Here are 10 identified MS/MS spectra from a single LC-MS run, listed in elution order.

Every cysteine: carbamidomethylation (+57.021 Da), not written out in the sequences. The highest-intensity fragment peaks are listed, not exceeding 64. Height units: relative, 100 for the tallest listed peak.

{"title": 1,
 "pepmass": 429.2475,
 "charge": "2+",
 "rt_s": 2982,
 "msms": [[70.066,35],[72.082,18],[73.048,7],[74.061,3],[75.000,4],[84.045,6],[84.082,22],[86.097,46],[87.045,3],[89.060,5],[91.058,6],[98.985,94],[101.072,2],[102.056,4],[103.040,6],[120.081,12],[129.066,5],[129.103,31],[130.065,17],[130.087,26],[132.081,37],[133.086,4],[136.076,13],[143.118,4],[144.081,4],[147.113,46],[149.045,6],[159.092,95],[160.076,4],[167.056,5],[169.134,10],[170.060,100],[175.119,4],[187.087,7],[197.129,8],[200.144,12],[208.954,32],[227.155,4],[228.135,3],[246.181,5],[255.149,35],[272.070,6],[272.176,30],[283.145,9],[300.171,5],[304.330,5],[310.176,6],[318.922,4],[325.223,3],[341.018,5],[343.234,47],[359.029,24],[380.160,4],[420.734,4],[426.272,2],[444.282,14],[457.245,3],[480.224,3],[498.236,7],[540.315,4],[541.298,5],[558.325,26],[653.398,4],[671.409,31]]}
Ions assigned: 147.113 [y1 +K], 246.181 [y2 +V], 343.234 [y3 +P], 444.282 [y4 +T], 558.325 [y5 +N], 671.409 [y6 +L], 300.171 [b2 +WL], 129.103 [y1-18], 130.087 [y1-17], 325.223 [y3-18], 426.272 [y4-18], 540.315 [y5-18], 541.298 [y5-17], 653.398 [y6-18], 498.236 [b4-17], 272.176 [a2], 420.734 [prec-17^2], 169.134 [PV-28 internal], 197.129 [PV internal], 228.135 [LN internal], 70.066 [imm. P], 72.082 [imm. V], 74.061 [imm. T], 84.082 [imm. K-17], 86.097 [imm. L/I], 159.092 [imm. W]
Possible sequences:
#1 WLNTPVK - 99%
Theoretical neutral mass: 856.4807 Da
Error: -0.3 ppm

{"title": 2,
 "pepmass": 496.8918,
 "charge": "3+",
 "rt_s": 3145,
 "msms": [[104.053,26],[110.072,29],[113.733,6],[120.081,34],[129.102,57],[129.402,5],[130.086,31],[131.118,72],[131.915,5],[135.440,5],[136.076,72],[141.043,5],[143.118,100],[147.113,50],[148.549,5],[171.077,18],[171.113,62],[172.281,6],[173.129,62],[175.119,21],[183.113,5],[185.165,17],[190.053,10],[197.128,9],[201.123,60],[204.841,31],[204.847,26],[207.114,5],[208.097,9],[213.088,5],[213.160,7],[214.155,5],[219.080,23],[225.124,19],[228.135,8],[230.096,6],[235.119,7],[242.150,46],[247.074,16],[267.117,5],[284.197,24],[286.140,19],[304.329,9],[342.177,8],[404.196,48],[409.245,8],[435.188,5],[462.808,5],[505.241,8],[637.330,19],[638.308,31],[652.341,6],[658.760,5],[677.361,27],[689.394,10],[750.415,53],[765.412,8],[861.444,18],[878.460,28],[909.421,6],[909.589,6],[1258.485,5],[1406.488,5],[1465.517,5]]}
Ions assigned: 147.113 [y1 +K], 404.196 [y3 +PC], 638.308 [y5 +PH], 909.421 [y8 +GVD], 171.113 [b2 +GL], 286.140 [b3 +D], 129.102 [y1-18], 130.086 [y1-17], 143.118 [a2], 435.188 [YGVD internal], 104.053 [imm. M], 110.072 [imm. H], 136.076 [imm. Y]
Possible sequences:
#1 GLDMYGVDPHPCK - 98%
Theoretical neutral mass: 1487.6537 Da
Error: -0.1 ppm

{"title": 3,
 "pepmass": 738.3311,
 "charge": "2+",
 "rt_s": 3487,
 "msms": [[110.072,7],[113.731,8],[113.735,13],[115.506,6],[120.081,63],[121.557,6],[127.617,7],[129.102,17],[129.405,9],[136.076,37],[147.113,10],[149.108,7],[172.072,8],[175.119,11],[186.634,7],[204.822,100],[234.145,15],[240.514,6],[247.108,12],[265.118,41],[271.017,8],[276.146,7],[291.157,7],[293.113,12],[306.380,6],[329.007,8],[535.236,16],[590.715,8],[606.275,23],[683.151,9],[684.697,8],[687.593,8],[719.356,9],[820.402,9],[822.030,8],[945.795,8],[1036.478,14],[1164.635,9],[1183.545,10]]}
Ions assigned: 147.113 [y1 +K], 234.145 [y2 +S], 535.236 [y5 +ADD], 606.275 [y6 +A], 719.356 [y7 +L], 820.402 [y8 +T], 1036.478 [y10 +DT], 1183.545 [y11 +F], 293.113 [b2 +EY], 129.102 [y1-18], 265.118 [a2], 120.081 [imm. F], 136.076 [imm. Y]
Possible sequences:
#1 EYFDTTLAADDSK - 99%
Theoretical neutral mass: 1474.6464 Da
Error: +0.9 ppm

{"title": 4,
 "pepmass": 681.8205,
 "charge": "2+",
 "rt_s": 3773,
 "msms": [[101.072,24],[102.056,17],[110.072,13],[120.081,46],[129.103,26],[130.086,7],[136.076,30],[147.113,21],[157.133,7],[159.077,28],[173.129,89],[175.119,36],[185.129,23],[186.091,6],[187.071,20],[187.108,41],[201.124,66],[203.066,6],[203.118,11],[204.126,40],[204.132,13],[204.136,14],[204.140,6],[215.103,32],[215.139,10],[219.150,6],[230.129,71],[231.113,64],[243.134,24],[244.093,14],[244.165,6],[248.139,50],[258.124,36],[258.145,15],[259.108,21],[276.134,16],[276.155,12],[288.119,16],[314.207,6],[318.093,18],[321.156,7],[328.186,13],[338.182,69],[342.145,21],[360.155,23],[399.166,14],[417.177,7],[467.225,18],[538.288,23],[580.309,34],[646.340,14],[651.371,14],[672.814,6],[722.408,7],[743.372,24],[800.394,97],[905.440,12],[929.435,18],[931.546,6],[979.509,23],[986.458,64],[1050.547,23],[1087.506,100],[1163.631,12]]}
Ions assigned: 175.119 [y1 +R], 338.182 [y2 +Y], 467.225 [y3 +E], 580.309 [y4 +L], 743.372 [y5 +Y], 800.394 [y6 +G], 929.435 [y7 +E], 986.458 [y8 +G], 1087.506 [y9 +T], 276.134 [b2 +QF], 321.156 [y2-17], 258.124 [b2-18], 259.108 [b2-17], 360.155 [b3-17], 417.177 [b4-17], 101.072 [a1], 248.139 [a2], 672.814 [prec-18^2], 159.077 [TG internal], 187.071 [GE internal], 215.139 [LE-28 internal], 243.134 [LE internal], 244.093 [GEG internal], 288.119 [TGE internal], 102.056 [imm. E], 120.081 [imm. F], 136.076 [imm. Y]
Possible sequences:
#1 QFTGEGYLEYR - 99%
Theoretical neutral mass: 1361.6252 Da
Error: +0.9 ppm
Another precursor seems to contribute: SIIAEQAIYVEK, 2+, precursor 682.38. Ions: 147.113 [y1], 201.124 [b2], 276.155 [y2], 314.207 [b3], 538.288 [y4], 651.371 [y5], 722.408 [y6], 979.509 [y8], 1050.547 [y9], 1163.631 [y10]

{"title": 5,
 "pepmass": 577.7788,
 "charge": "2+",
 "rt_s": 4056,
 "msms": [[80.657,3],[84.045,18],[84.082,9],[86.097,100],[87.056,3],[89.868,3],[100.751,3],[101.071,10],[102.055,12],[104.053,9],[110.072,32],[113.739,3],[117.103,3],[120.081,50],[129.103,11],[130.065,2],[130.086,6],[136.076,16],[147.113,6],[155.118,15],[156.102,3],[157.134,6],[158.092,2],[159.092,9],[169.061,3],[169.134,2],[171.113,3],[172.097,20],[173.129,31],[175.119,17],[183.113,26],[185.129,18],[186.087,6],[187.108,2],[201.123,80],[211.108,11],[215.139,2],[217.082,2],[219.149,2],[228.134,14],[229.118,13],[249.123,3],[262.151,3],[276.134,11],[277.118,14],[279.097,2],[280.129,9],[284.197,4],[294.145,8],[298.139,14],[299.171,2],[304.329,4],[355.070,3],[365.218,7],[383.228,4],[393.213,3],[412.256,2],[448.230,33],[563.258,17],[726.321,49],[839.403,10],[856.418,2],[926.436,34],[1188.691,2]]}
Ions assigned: 175.119 [y1 +R], 262.151 [y2 +S], 448.230 [y3 +W], 563.258 [y4 +D], 726.321 [y5 +Y], 839.403 [y6 +I], 926.436 [y7 +S], 229.118 [b2 +EV], 158.092 [y1-17], 211.108 [b2-18], 298.139 [b3-18], 102.055 [a1], 201.123 [a2], 187.108 [VS internal], 279.097 [YD internal], 84.045 [imm. E-18], 86.097 [imm. L/I], 136.076 [imm. Y], 159.092 [imm. W]
Possible sequences:
#1 EVSIYDWSR - 99%
Theoretical neutral mass: 1153.5404 Da
Error: +2.3 ppm

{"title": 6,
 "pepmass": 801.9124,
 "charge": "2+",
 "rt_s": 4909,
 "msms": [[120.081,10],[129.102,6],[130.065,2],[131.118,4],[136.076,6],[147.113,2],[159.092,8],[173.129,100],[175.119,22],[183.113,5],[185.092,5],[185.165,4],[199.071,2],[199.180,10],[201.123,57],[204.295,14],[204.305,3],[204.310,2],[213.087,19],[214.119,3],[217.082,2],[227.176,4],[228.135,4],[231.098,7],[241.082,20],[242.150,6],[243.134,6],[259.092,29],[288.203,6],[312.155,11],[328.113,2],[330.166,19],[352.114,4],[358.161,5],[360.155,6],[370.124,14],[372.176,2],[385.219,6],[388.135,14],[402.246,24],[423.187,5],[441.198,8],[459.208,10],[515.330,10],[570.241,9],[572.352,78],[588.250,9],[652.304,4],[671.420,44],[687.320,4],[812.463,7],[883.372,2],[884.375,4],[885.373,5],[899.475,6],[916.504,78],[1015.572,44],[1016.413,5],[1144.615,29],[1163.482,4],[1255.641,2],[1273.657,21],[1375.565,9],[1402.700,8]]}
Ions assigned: 175.119 [y1 +R], 288.203 [y2 +L], 402.246 [y3 +N], 515.330 [y4 +I], 572.352 [y5 +G], 671.420 [y6 +V], 916.504 [y8 +NM], 1015.572 [y9 +V], 1144.615 [y10 +E], 1273.657 [y11 +E], 1402.700 [y12 +E], 201.123 [b2 +SL], 330.166 [b3 +E], 459.208 [b4 +E], 588.250 [b5 +E], 687.320 [b6 +V], 385.219 [y3-17], 899.475 [y8-17], 1255.641 [y11-18], 183.113 [b2-18], 312.155 [b3-18], 441.198 [b4-18], 570.241 [b5-18], 173.129 [a2], 214.119 [VN internal], 228.135 [IN internal], 231.098 [EE-28 internal], 241.082 [EE-18 internal], 243.134 [LE internal], 259.092 [EE internal], 358.161 [EEV internal], 370.124 [EEE-18 internal], 372.176 [LEE internal], 388.135 [EEE internal]
Possible sequences:
#1 SLEEEVNMVGINLR - 99%
Theoretical neutral mass: 1601.8083 Da
Error: +1.2 ppm

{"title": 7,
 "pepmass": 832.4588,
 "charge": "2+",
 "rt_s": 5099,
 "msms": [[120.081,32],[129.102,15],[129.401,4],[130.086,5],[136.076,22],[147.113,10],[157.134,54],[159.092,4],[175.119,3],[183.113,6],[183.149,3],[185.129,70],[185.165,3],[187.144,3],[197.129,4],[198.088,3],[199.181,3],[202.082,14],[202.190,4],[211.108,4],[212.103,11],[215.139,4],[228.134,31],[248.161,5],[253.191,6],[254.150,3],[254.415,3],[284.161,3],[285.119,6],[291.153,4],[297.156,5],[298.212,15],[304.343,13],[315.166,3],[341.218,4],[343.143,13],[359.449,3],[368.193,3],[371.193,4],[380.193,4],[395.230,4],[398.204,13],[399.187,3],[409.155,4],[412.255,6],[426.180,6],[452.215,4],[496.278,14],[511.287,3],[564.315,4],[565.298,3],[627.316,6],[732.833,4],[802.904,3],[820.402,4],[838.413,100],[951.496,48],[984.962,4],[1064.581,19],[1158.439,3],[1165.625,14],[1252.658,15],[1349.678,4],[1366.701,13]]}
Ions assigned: 147.113 [y1 +K], 248.161 [y2 +T], 395.230 [y3 +F], 496.278 [y4 +T], 627.316 [y5 +M], 838.413 [y7 +PN], 951.496 [y8 +L], 1064.581 [y9 +I], 1165.625 [y10 +T], 1252.658 [y11 +S], 1366.701 [y12 +N], 185.129 [b2 +AI], 298.212 [b3 +I], 412.255 [b4 +N], 129.102 [y1-18], 130.086 [y1-17], 820.402 [y7-18], 1349.678 [y12-17], 157.134 [a2], 187.144 [TI-28 internal], 197.129 [TI-18 internal], 202.082 [NS internal], 212.103 [PN internal], 215.139 [TI internal], 228.134 [IN internal], 297.156 [INS-18 internal], 315.166 [INS internal], 341.218 [IIN internal], 343.143 [PNM internal], 120.081 [imm. F]
Possible sequences:
#1 AIINSTILPNMTFTK - 99%
Theoretical neutral mass: 1662.9015 Da
Error: +0.9 ppm

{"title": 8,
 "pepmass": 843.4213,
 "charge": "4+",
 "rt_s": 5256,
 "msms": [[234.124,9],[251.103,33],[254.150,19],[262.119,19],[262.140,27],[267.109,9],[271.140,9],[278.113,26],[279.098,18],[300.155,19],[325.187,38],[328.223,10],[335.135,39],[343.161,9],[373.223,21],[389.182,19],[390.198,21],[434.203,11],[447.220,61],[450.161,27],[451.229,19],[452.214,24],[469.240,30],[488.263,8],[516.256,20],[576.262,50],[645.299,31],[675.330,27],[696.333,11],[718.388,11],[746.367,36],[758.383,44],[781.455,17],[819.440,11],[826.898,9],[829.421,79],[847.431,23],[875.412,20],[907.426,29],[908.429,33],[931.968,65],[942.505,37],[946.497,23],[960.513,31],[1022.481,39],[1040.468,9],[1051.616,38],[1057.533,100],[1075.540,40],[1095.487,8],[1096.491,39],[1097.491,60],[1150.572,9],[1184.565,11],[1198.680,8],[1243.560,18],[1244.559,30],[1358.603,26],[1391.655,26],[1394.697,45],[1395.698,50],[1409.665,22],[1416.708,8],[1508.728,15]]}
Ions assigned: 262.140 [y2 +DK], 390.198 [y4 +GA], 447.220 [y5 +G], 576.262 [y6 +E], 675.330 [y7 +V], 746.367 [y8 +A], 875.412 [y9 +E], 1022.481 [y10 +F], 1150.572 [y11 +K], 1394.697 [y13 +PF], 826.898 [y16^2 +NGS], 931.968 [y18^2 +PL], 847.431 [b8], 960.513 [b9 +L], 1075.540 [b10 +D], 1409.665 [b13 +YNG], 1508.728 [b14 +V], 516.256 [b5-18], 645.299 [b6-18], 758.383 [b7-18], 829.421 [b8-18], 942.505 [b9-18], 1057.533 [b10-18], 1391.655 [b13-18], 696.333 [b13-18^2], 819.440 [a8], 251.103 [DY-28 internal], 254.150 [GVP internal], 267.109 [HE internal], 271.140 [NGV internal], 278.113 [YN internal], 279.098 [DY internal], 300.155 [ALD internal], 325.187 [PLN internal], 335.135 [YNG internal], 343.161 [VEGG internal], 373.223 [PFK internal], 389.182 [GSPF internal], 434.203 [YNGV internal], 450.161 [DYNG internal], 451.229 [HELA internal], 469.240 [PLNGS internal], 1395.698 [y13 isotope]
Possible sequences:
#1 EPGLHELALDYNGVPLNGSPFKFEAVEGGADK - 99%
Theoretical neutral mass: 3369.6517 Da
Error: +1.3 ppm

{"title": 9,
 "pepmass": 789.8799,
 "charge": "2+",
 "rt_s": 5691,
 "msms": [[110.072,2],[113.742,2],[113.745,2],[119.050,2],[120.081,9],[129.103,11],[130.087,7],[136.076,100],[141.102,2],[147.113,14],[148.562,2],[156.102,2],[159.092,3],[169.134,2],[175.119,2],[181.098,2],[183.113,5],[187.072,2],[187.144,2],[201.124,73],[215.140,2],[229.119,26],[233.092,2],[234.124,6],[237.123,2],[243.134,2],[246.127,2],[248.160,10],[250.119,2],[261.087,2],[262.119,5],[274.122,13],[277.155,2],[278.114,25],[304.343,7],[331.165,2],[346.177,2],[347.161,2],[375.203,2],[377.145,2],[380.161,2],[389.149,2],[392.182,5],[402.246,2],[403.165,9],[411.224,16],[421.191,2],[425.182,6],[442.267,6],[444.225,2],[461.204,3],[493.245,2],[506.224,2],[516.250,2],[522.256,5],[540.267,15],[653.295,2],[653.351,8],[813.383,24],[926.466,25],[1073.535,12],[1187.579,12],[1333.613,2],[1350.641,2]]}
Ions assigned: 147.113 [y1 +K], 248.160 [y2 +T], 411.224 [y3 +Y], 540.267 [y4 +E], 653.351 [y5 +I], 813.383 [y6 +C], 926.466 [y7 +L], 1073.535 [y8 +F], 1187.579 [y9 +N], 1350.641 [y10 +Y], 229.119 [b2 +DL], 392.182 [b3 +Y], 506.224 [b4 +N], 653.295 [b5 +F], 129.103 [y1-18], 130.087 [y1-17], 522.256 [y4-18], 1333.613 [y10-17], 201.124 [a2], 215.140 [IE-28 internal], 234.124 [NF-28 internal], 243.134 [IE internal], 246.127 [LC-28 internal], 250.119 [YN-28 internal], 262.119 [NF internal], 274.122 [LC internal], 277.155 [LY internal], 278.114 [YN internal], 375.203 [NFL internal], 403.165 [CIE internal], 421.191 [FLC internal], 425.182 [YNF internal], 516.250 [LCIE internal], 120.081 [imm. F], 136.076 [imm. Y]
Possible sequences:
#1 DLYNFLCIEYTK - 99%
Theoretical neutral mass: 1577.7436 Da
Error: +1.1 ppm

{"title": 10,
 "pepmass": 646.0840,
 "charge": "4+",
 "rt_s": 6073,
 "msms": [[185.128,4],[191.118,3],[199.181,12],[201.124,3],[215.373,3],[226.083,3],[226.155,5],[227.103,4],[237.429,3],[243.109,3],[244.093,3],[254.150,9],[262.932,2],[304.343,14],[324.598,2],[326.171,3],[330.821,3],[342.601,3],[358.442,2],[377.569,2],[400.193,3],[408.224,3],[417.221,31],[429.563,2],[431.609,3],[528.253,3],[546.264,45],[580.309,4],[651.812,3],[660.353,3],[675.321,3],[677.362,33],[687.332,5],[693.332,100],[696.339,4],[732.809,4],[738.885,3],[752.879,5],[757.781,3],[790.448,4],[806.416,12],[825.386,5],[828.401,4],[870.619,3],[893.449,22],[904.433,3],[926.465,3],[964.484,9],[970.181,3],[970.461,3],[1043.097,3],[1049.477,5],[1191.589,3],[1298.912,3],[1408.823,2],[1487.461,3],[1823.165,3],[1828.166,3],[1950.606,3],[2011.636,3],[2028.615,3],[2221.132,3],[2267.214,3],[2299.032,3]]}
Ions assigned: 417.221 [y3 +NQR], 546.264 [y4 +E], 693.332 [y5 +F], 806.416 [y6 +I], 893.449 [y7 +S], 964.484 [y8 +A], 244.093 [b3 +GAD], 825.386 [b8], 1049.477 [b10 +SH], 696.339 [b14^2], 752.879 [b15^2 +L], 400.193 [y3-17], 528.253 [y4-18], 675.321 [y5-18], 2221.132 [y20-18], 226.083 [b3-18], 651.812 [b13-18^2], 687.332 [b14-18^2], 185.128 [AL internal], 201.124 [SI internal], 243.109 [NQ internal]
Possible sequences:
#1 GADVNRPDSHGITALLASIFENQR - 90%
Theoretical neutral mass: 2580.3045 Da
Error: +0.9 ppm
Another precursor seems to contribute: LLQDMPEVFAIPTAFGGK, 3+, precursor 645.34. Ions: 408.224 [y4], 580.309 [y6], 677.362 [y7], 790.448 [y8], 926.465 [b8]

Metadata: Protein digestion was performed with trypsin. What were the spectra measured on? Q Exactive.